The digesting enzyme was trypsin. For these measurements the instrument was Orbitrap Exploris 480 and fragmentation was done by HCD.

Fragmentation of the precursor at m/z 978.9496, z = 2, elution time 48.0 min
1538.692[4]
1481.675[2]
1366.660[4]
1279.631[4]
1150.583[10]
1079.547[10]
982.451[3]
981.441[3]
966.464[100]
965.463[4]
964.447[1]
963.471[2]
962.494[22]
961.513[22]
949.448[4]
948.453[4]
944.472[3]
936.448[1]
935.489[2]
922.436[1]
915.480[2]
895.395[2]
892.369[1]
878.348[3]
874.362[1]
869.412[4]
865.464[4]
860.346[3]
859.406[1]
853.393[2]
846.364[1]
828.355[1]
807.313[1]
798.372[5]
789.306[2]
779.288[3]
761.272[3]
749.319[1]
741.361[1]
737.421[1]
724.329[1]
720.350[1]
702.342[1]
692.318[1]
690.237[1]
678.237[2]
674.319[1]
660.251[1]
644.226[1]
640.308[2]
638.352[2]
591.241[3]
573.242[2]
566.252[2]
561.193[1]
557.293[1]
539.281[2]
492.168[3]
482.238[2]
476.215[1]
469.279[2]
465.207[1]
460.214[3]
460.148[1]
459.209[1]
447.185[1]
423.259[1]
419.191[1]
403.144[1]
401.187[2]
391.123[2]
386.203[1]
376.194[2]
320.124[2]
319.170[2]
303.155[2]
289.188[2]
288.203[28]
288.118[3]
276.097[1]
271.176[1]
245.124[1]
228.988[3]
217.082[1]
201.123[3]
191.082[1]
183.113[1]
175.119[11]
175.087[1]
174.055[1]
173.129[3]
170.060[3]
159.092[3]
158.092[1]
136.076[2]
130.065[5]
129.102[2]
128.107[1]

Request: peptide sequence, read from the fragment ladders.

Precursor at m/z 978.9496 and 2+, hence neutral mass 1955.885 Da.

y fragments, read from the C-terminus, starting with one water and one proton (19.018):
y1 175.119: +156.101 = R
y3 319.170: +144.051 = possibly G + S (order not shown)
y4 482.238: +163.068 = Y
y6 640.308: +158.070 = possibly A + S, or G + T (order not shown)
y7 741.361: +101.053 = T
y8 798.372: +57.011 = G
y9 869.412: +71.040 = A
y10 966.464: +97.052 = P
y11 1079.547: +113.083 = L/I
y12 1150.583: +71.036 = A
y13 1279.631: +129.048 = E
y14 1366.660: +87.029 = S
y15 1481.675: +115.015 = D
y16 1538.692: +57.017 = G
Taking the last y ion from MH+ leaves 418.20 = unidentified residues

Reading from the N-terminal end, the b series starts at a proton (1.007):
b2 201.123: +200.116 = possibly L/I + S, or T + V (order not shown)
b? 419.191: +218.068 = possibly A + M(+15.99), or M + S (order not shown)
b? 476.215: +57.024 = G
b? 591.241: +115.026 = D
b? 807.313: +216.072 = possibly D + T, or E + S (order not shown)
b? 878.348: +71.035 = A

These steps get as far as [200.116 Da][218.068 Da]GDSEALPAGT[158.070 Da]Y[144.051 Da]R, leaving the gaps open. L = Leu or Ile.

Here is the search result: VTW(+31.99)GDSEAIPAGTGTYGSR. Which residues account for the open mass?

200.116 = VT (calculated 200.116)
218.068 = W(+31.99) (calculated 218.069)
158.070 = GT (calculated 158.069)
144.051 = GS (calculated 144.053)
Its calculated mass is 1955.886 Da, and the precursor gives 1955.885.

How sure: very likely, 90%
Labelled peaks:
| m/z | ion |
|---|---|
| 175.119 | y1 |
| 319.170 | y3 |
| 482.238 | y4 |
| 640.308 | y6 |
| 741.361 | y7 |
| 798.372 | y8 |
| 869.412 | y9 |
| 966.464 | y10 |
| 1079.547 | y11 |
| 1150.583 | y12 |
| 1279.631 | y13 |
| 1366.660 | y14 |
| 1481.675 | y15 |
| 1538.692 | y16 |
| 201.123 | b2 |
| 419.191 | b3 |
| 476.215 | b4 |
| 591.241 | b5 |
| 807.313 | b7 |
| 878.348 | b8 |
| 158.092 | y1-NH3 |
| 245.124 | y2-NH3 |
| 465.207 | y4-NH3 |
| 566.252 | y5-NH3 |
| 724.329 | y7-NH3 |
| 948.453 | y10-H2O |
| 949.448 | y10-NH3 |
| 183.113 | b2-H2O |
| 401.187 | b3-H2O |
| 660.251 | b6-H2O |
| 789.306 | b7-H2O |
| 860.346 | b8-H2O |
| 173.129 | a2 |
| 217.082 | internal SE |
| 276.097 | internal W(+31.99)G |
| 288.118 | internal SEA |
| 320.124 | internal TW(+31.99) |
| 391.123 | internal W(+31.99)GD |
| 403.144 | internal DSEA |
| 492.168 | internal TW(+31.99)GD |
| 136.076 | Y immonium |
| 159.092 | W immonium |